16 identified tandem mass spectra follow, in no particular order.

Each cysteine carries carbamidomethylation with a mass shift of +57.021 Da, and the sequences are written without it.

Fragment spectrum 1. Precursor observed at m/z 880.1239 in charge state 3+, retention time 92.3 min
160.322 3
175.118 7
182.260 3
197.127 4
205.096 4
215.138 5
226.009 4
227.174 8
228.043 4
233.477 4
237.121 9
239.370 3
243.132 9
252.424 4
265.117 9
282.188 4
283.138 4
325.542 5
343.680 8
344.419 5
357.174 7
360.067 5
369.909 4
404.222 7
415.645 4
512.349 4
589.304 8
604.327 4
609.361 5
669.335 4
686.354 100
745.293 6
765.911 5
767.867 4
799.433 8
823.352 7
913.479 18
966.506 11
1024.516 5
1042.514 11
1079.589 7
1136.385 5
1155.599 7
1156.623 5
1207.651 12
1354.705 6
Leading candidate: LEGPIVEDILQFELENLPGQSAAR (99%)
Modifications: none
Cleavages seen: 14 of 23
Fragment matches: 686.35: y7 | 913.48: y9 | 1207.65: b11 | 966.51: b9 | 1042.51: y10 | 243.13: b2 | 227.17: int. IL | 799.43: y8 | 343.68: y7^2 | 589.30: y6 | 175.12: y1 | 1155.60: y11 | 357.17: int. LEN | 1079.59: b10 | 404.22: y4 | 1354.71: b12 | 215.14: a2 | 1024.52: y10-H2O | 609.36: b6 | 669.34: y7-NH3 | 283.14: int. PGQ

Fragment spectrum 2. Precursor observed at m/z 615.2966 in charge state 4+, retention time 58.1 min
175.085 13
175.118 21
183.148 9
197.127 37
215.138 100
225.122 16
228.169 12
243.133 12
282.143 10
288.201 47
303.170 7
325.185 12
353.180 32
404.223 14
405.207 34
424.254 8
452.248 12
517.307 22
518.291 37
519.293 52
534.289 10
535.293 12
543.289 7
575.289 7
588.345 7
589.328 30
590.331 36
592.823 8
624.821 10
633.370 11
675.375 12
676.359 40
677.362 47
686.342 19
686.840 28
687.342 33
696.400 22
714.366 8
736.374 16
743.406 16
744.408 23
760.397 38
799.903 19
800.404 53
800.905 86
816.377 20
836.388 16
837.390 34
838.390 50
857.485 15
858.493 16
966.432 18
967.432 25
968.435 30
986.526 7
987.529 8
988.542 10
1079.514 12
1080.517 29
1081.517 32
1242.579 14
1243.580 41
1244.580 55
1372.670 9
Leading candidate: NSTAMLTTFNEVNM[+15.9949]KPIM[+15.9949]DLR (90%)
Modifications: oxidation on M14 and oxidation on M18
Cleavages seen: 5 of 20
Fragment matches: 288.20: y2 | 760.40: y6 | 696.40: y6-CH4SO | 175.12: y1 | 624.82: y10^2 | 592.82: y10-CH4SO^2 | 543.29: y9-CH4SO^2 | 575.29: y9^2

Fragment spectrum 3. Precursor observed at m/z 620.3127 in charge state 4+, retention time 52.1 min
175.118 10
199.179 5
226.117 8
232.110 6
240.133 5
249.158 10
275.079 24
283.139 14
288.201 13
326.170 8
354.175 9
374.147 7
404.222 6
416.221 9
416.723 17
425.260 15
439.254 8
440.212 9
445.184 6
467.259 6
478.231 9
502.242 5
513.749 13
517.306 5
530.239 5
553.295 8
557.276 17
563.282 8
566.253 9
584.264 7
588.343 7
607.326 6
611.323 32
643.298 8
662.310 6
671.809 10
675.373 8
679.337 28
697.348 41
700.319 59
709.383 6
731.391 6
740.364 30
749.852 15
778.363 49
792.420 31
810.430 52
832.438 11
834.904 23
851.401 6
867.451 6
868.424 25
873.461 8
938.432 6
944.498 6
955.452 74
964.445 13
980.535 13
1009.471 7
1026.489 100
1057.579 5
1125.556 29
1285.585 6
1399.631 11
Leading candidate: EKNPDLIIGVGGCVASQEGEHIR (99%)
Modifications: only the fixed ones
Cleavages seen: 17 of 22
Fragment matches: 1026.49: y9 | 955.45: y8 | 700.32: y13^2 | 810.43: b7 | 778.36: y15^2 | 697.35: b6 | 611.32: y5 | 792.42: b7-H2O | 740.36: y6 | 1125.56: y10 | 679.34: b6-H2O | 868.42: y7 | 275.08: int. GGC | 834.90: y16^2 | 749.85: y14^2 | 425.26: y3 | 513.75: y9^2 | 980.54: b9 | 288.20: y2 | 1399.63: y13 | 671.81: y12^2 | 175.12: y1 | 566.25: b5-H2O | 440.21: int. NPDL | 354.18: b3-H2O | 478.23: y8^2 | 326.17: int. PDL | 643.30: y11^2 | 563.28: y10^2 | 439.25: int. PDLI | 226.12: b4-H2O^2 | 1009.47: y9-NH3 | 374.15: int. VGGC | 584.26: b5 | 851.40: y7-NH3 | 938.43: y8-NH3 | 1285.59: y11 | 240.13: b2-H2O

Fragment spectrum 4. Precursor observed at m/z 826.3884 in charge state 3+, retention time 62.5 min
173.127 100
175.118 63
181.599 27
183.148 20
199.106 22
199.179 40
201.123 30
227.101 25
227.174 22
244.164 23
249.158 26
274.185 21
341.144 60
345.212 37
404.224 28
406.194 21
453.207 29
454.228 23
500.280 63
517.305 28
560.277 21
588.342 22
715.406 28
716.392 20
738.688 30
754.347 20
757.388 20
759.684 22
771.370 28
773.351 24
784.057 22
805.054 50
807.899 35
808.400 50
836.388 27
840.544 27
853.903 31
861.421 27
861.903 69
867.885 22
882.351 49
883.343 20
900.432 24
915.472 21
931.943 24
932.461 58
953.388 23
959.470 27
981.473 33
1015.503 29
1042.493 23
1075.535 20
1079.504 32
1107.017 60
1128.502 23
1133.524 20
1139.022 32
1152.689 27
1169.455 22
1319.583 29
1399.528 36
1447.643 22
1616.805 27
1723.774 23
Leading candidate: TVEDAVKEM[+15.9949]LEHM[+15.9949]ASTLAQGER (90%)
Modifications: oxidation on M9 and oxidation on M13
Cleavages seen: 8 of 21
Fragment matches: 173.13: a2 | 175.12: y1 | 1107.02: y20-CH4SO^2 | 932.46: y9 | 805.05: precursor-CH4SO^3 | 981.47: y17^2 | 1139.02: y20^2 | 1079.50: y10 | 201.12: b2 | 773.35: b13^2 | 931.94: y16^2 | 867.89: y15^2 | 759.68: y20^3 | 560.28: y5 | 757.39: y7-NH3

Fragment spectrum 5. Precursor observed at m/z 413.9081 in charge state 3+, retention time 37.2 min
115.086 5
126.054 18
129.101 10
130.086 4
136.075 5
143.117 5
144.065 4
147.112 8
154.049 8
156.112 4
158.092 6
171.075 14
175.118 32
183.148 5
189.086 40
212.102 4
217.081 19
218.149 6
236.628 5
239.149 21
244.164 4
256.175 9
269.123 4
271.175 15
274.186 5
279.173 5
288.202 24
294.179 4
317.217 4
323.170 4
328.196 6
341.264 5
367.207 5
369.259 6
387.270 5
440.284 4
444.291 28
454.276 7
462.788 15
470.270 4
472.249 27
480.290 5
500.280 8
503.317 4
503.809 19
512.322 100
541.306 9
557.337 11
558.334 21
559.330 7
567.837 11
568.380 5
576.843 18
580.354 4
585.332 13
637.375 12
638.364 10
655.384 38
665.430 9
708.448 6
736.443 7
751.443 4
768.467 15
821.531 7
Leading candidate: SEVRLPNGVLR (99%)
Modifications: none
Cleavages seen: 10 of 10
Fragment matches: 512.32: y9^2 | 189.09: a2 | 655.38: y6 | 175.12: y1 | 444.29: y4 | 472.25: b4 | 288.20: y2 | 558.33: y5 | 503.81: y9-NH3^2 | 217.08: b2 | 576.84: y10^2 | 768.47: y7 | 271.18: y2-NH3 | 462.79: y8^2 | 585.33: b5 | 567.84: y10-H2O^2 | 557.34: a5 | 638.36: y6-NH3 | 541.31: y5-NH3 | 256.18: int. VR | 454.28: y8-NH3^2 | 369.26: y3-H2O | 328.20: y6^2 | 158.09: y1-NH3 | 387.27: y3 | 236.63: b4^2 | 751.44: y7-NH3 | 269.12: int. PNG | 212.10: int. PN

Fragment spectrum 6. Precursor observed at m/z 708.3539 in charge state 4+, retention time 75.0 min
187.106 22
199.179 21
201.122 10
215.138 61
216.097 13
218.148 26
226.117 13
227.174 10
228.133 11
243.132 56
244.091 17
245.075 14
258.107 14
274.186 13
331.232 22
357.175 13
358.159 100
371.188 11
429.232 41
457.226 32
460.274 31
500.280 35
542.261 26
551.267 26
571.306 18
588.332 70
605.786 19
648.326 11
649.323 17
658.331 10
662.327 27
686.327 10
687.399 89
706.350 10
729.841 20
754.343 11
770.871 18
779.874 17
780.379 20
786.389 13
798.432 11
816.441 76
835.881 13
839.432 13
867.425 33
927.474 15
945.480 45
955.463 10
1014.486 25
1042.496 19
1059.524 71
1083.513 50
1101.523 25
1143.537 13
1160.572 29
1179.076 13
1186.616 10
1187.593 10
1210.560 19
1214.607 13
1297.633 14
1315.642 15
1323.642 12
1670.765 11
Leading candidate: IEDVPQEQRDIFSLTNEEVQELAK (99%)
Modifications: none
Cleavages seen: 14 of 23
Fragment matches: 358.16: b3 | 687.40: y6 | 816.44: y7 | 1059.52: y9 | 588.33: y5 | 215.14: a2 | 243.13: b2 | 945.48: y8 | 429.23: a4 | 457.23: b4 | 460.27: y4 | 1160.57: y10 | 662.33: b11^2 | 218.15: y2 | 542.26: int. QEQR | 331.23: y3 | 1210.56: b10 | 1042.50: y9-NH3 | 605.79: b10^2 | 571.31: y5-NH3 | 244.09: int. NE | 927.47: y8-H2O | 245.08: int. ED | 258.11: int. QE | 357.18: int. EVQ | 1179.08: y20-NH3^2 | 216.10: int. TN | 1143.54: y10-NH3 | 226.12: int. PQ | 1323.64: b11 | 754.34: int. PQEQRD | 371.19: int. QEL | 228.13: int. VQ | 798.43: y7-H2O | 201.12: y2-NH3 | 1187.59: y20^2

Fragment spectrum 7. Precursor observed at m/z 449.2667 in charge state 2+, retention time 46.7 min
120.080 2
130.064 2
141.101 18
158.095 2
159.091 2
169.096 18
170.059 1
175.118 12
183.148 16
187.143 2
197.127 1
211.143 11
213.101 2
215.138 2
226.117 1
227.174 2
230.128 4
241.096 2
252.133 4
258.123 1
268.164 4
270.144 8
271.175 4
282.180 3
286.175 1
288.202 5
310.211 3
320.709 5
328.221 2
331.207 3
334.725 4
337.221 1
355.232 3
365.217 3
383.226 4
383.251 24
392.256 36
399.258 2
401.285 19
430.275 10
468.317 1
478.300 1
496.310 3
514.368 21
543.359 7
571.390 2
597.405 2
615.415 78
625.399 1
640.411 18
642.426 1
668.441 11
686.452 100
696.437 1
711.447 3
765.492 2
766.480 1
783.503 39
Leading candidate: WAPLVVGR (90%)
Modifications: none
Cleavages seen: 6 of 7
Fragment matches: 640.41: y6 | 175.12: y1 | 430.28: y4 | 543.36: y5 | 320.71: y6^2 | 230.13: a2 | 711.45: y7 | 331.21: y3 | 159.09: imm W | 258.12: b2

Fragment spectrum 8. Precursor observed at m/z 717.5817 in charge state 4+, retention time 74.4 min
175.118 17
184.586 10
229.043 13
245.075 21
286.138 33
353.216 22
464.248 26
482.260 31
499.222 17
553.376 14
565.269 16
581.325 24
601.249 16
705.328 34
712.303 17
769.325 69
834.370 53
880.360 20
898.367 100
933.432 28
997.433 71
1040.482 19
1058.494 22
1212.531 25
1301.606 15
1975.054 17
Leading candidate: EGVITVEDGTGLQDELDVVEGM[+15.9949]QFDR (90%)
Modifications: oxidation on M22
Cleavages seen: 8 of 25
Fragment matches: 898.37: y7 | 997.43: y8 | 769.33: y6 | 834.37: y7-CH4SO | 705.33: y6-CH4SO | 286.14: b3 | 482.26: b5-H2O | 933.43: y8-CH4SO | 581.33: b6-H2O | 1058.49: b11 | 245.08: int. ED | 880.36: y7-H2O | 1040.48: b11-H2O | 712.30: y5 | 499.22: y8^2 | 175.12: y1 | 565.27: y4

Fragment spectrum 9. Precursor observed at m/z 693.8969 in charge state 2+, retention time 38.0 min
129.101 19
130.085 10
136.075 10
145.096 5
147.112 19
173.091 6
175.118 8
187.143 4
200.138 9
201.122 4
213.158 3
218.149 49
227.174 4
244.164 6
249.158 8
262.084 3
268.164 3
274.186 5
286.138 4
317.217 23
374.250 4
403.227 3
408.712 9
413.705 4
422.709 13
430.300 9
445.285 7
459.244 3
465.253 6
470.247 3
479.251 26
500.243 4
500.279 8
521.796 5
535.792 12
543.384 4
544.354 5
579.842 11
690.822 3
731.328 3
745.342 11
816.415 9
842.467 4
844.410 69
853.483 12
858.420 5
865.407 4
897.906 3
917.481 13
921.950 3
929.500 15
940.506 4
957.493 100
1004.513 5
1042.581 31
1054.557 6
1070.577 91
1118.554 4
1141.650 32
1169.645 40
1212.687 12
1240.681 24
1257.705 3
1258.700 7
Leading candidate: LDRDTSGVLLVAK (99%)
Modifications: none
Cleavages seen: 8 of 12
Fragment matches: 957.49: b9 | 1070.58: b10 | 844.41: b8 | 218.15: y2 | 1169.65: b11 | 1141.65: y11-NH3 | 1042.58: a10 | 479.25: b9^2 | 1240.68: b12 | 317.22: y3 | 129.10: y1-H2O | 147.11: y1 | 929.50: a9 | 422.71: b8^2 | 535.79: b10^2 | 1212.69: a12 | 579.84: y11^2 | 745.34: b7 | 130.09: y1-NH3 | 816.42: a8 | 430.30: y4 | 200.14: y2-H2O | 543.38: y5 | 500.24: b4 | 227.17: int. LL | 201.12: a2 | 413.71: b8-H2O^2 | 470.25: b9-H2O^2 | 213.16: int. VL

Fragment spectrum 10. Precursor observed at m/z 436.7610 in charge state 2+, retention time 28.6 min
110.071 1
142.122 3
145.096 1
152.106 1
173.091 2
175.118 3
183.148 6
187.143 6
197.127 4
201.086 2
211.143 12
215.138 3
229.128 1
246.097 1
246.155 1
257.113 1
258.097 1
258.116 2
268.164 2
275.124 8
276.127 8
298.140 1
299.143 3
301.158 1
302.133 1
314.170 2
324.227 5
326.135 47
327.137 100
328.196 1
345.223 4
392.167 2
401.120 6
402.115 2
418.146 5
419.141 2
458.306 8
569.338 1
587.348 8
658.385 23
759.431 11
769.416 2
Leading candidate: LTAEIVAR (99%)
Modifications: none
Cleavages seen: 7 of 7
Fragment matches: 658.39: y6 | 759.43: y7 | 587.35: y5 | 458.31: y4 | 187.14: a2 | 197.13: b2-H2O | 345.22: y3 | 215.14: b2 | 175.12: y1 | 314.17: int. AEI | 268.16: b3-H2O | 328.20: y3-NH3 | 246.16: y2 | 229.13: y2-NH3 | 302.13: int. TAE | 569.34: y5-H2O

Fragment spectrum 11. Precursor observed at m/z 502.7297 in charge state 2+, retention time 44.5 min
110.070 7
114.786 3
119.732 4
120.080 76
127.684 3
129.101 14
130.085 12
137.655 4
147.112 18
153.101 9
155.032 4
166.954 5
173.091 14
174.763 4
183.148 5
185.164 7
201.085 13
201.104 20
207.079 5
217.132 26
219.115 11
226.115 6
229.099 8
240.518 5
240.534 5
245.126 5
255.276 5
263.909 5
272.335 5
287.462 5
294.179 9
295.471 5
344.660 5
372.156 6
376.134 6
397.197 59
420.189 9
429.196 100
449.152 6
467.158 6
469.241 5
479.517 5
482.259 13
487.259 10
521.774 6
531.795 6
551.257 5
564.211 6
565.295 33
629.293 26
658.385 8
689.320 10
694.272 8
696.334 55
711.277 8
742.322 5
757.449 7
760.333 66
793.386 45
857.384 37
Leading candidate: FPMM[+15.9949]STFK (98%)
Modifications: oxidation on M4
Cleavages seen: 6 of 7
Fragment matches: 429.20: y7^2 | 120.08: imm F | 760.33: y6 | 397.20: y7-CH4SO^2 | 696.33: y6-CH4SO | 793.39: y7-CH4SO | 857.38: y7 | 565.30: y5-CH4SO | 629.29: y5 | 217.13: a2 | 201.10: int. PM-CO | 147.11: y1 | 129.10: y1-H2O | 482.26: y4 | 130.09: y1-NH3 | 294.18: y2 | 420.19: y7-H2O^2 | 711.28: b6 | 229.10: int. PM | 564.21: int. PMM[+15.9949]ST | 376.13: int. PMM[+15.9949] | 372.16: y6-NH3^2 | 467.16: int. MM[+15.9949]ST | 742.32: y6-H2O | 245.13: b2

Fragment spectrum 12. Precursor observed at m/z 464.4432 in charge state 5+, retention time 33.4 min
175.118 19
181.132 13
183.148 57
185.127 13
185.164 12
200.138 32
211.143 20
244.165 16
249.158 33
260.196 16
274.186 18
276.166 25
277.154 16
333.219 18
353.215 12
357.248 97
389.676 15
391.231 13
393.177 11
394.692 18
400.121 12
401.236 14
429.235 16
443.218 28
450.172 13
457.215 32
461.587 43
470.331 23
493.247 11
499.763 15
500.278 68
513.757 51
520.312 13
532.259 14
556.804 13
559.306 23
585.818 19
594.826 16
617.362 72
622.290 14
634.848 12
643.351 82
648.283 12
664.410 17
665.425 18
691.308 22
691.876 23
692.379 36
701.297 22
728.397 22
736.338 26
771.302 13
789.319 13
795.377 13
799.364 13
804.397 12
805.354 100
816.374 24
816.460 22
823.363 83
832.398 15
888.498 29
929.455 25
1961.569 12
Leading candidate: NLQHGDASIPPATQSHGHLPIK (99%)
Modifications: none
Cleavages seen: 13 of 21
Fragment matches: 805.35: b8-H2O | 357.25: y3 | 823.36: b8 | 643.35: y12^2 | 183.15: int. IP-CO | 461.59: y13^3 | 692.38: y13^2 isotope | 200.14: a2 | 888.50: y8 | 736.34: b7 | 559.31: y10^2 | 470.33: y4 | 691.88: y13^2 | 211.14: int. IP | 585.82: y11-H2O^2 | 664.41: y6 | 594.83: y11^2 | 260.20: y2 | 429.24: y12^3 | 532.26: b5-H2O | 622.29: int. PATQSH | 401.24: y7^2 | 493.25: b4

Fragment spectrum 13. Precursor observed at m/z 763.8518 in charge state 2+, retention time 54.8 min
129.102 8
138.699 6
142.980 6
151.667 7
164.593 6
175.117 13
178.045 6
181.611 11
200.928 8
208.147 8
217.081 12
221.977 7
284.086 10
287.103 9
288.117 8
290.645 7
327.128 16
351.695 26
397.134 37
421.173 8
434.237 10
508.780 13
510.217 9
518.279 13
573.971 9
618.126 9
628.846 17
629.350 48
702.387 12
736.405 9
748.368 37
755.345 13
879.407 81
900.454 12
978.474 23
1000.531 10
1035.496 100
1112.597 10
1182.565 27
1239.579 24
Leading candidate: ADTGFGVMTEEELK (99%)
Modifications: none
Cleavages seen: 7 of 13
Fragment matches: 1035.50: y9 | 879.41: y7 | 748.37: y6 | 1182.57: y10 | 1239.58: y11 | 978.47: y8 | 327.13: b4-H2O | 518.28: y4 | 755.35: precursor-NH3^2 | 217.08: int. DT | 288.12: b3 | 129.10: y1-H2O

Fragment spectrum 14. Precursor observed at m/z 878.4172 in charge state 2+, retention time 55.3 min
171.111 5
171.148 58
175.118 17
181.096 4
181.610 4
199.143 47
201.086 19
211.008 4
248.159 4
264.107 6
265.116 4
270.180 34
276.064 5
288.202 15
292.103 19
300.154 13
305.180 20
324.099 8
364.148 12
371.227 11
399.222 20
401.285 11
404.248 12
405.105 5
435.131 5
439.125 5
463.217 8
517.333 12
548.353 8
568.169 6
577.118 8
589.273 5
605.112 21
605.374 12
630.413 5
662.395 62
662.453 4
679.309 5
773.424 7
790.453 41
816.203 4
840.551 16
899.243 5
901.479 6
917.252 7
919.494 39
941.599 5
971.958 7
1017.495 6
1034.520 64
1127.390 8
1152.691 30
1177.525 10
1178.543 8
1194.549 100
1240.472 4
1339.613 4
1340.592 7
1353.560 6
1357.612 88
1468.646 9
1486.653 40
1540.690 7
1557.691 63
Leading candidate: VVAEYCDEQGGFIIR (99%)
Modifications: only the fixed ones
Cleavages seen: 13 of 14
Fragment matches: 1194.55: y10 | 1357.61: y11 | 1034.52: y9 | 1557.69: y13 | 662.40: y6 | 171.15: a2 | 199.14: b2 | 790.45: y7 | 1486.65: y12 | 919.49: y8 | 270.18: b3 | 399.22: b4 | 201.09: int. AE | 175.12: y1 | 288.20: y2 | 300.15: int. VAE | 605.37: y5 | 364.15: int. AEY | 371.23: a4 | 401.29: y3 | 1177.53: y10-NH3 | 548.35: y4 | 463.22: int. VAEY | 324.10: int. YC | 1340.59: y11-NH3 | 773.42: y7-NH3 | 901.48: y8-H2O | 568.17: int. EYCD | 1017.50: y9-NH3 | 276.06: int. CD | 439.13: int. YCD | 679.31: y11^2 | 171.11: int. VA | 405.11: int. CDE | 1339.61: y11-H2O

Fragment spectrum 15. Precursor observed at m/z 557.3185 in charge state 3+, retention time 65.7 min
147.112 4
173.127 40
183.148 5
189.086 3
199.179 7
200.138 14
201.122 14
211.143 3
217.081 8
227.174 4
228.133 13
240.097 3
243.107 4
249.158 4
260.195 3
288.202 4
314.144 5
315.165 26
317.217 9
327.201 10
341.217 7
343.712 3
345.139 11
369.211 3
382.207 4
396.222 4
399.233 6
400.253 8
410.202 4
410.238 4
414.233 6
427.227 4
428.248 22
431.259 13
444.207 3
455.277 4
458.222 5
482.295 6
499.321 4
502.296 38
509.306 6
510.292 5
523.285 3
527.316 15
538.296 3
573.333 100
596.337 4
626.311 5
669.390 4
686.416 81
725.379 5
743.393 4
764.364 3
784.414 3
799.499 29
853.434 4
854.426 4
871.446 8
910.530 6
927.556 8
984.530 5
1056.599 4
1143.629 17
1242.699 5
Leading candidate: SLNLVSEQLLAANGLK (99%)
Modifications: none
Cleavages seen: 14 of 15
Fragment matches: 573.33: y6 | 686.42: y7 | 173.13: a2 | 502.30: y5 | 799.50: y8 | 315.17: b3 | 428.25: b4 | 1143.63: y11 | 527.32: b5 | 200.14: int. LN-CO | 201.12: b2 | 431.26: y4 | 228.13: int. LN | 345.14: int. SEQ | 327.20: int. NLV | 317.22: y3 | 927.56: y9 | 217.08: int. SE | 400.25: y8^2 | 871.45: b8 | 199.18: int. LL-CO | 341.22: int. LNL | 414.23: y4-NH3 | 910.53: y9-NH3 | 509.31: b5-H2O | 314.14: int. AANG | 458.22: int. SEQL | 1242.70: y12 | 984.53: b9 | 725.38: b7-H2O | 510.29: b5-NH3 | 410.24: b4-H2O | 499.32: a5 | 743.39: b7 | 147.11: y1 | 227.17: int. LL | 669.39: y7-NH3 | 854.43: b8-NH3 | 853.43: b8-H2O | 1056.60: y10 | 596.34: b6-H2O | 243.11: int. ANG | 343.71: y7^2 | 189.09: int. SE-CO | 260.20: y2 | 444.21: int. VSEQ

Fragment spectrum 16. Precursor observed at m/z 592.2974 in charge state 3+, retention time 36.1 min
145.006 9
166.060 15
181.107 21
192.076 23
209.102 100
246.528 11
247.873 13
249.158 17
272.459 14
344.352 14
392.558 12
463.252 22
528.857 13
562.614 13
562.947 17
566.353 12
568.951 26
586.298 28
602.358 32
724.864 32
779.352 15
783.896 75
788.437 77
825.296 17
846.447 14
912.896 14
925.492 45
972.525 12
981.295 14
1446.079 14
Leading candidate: AHTQQFHHWQVLSR (90%)
Modifications: none
Cleavages seen: 4 of 13
Fragment matches: 209.10: b2 | 788.44: y6 | 783.90: y12^2 | 925.49: y7 | 724.86: y11-NH3^2 | 602.36: y5 | 586.30: precursor-H2O^3 | 463.25: y7^2 | 181.11: a2

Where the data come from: Digestion protease: trypsin. The spectra come from Orbitrap Fusion Lumos, and fragmentation was by HCD.